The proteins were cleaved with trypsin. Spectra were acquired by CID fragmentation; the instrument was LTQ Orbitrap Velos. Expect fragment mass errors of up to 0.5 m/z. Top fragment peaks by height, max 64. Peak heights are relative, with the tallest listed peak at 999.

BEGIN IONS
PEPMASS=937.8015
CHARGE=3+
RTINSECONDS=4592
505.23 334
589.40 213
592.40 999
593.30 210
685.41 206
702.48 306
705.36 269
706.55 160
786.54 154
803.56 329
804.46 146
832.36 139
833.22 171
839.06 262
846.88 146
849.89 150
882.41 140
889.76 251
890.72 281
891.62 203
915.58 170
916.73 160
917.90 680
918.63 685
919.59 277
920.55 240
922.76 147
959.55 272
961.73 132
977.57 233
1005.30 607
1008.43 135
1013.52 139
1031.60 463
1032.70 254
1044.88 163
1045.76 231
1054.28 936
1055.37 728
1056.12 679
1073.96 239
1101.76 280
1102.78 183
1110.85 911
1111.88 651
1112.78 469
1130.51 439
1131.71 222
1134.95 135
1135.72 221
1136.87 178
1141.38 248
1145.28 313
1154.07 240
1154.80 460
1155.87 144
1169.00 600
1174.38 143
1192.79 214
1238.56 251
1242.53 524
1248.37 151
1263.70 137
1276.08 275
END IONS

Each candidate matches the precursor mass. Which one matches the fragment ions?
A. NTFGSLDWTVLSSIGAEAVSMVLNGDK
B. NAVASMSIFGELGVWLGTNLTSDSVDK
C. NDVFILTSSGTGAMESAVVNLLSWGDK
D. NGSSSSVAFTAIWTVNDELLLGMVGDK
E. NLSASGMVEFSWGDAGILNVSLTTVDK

C fits best.

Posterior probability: 99%
Ions assigned: {"y4": 505.23, "b5": 589.40, "y5": 592.40, "y5 13C": 593.30, "b6-NH3": 685.41, "b6": 702.48, "y6": 705.36, "y6 13C": 706.55, "b7-NH3": 786.54, "b7": 803.56, "b7 13C": 804.46, "y16^2+": 839.06, "y17^2+": 889.76, "y18^2+": 917.90, "b9-H2O": 959.55, "y19^2+": 961.73, "b9": 977.57, "y20^2+": 1005.30, "y9-H2O": 1013.52, "y9": 1031.60, "y9 13C": 1032.70, "b21^2+": 1054.28, "b22-H2O^2+": 1101.76, "b22^2+": 1110.85, "y10": 1130.51, "y10 13C": 1131.71, "b11": 1135.72, "b11 13C": 1136.87, "b23-H2O^2+": 1145.28, "b23^2+": 1154.07, "y23^2+": 1169.00, "b12": 1192.79, "y24^2+": 1242.53, "b13": 1263.70, "b25^2+": 1276.08}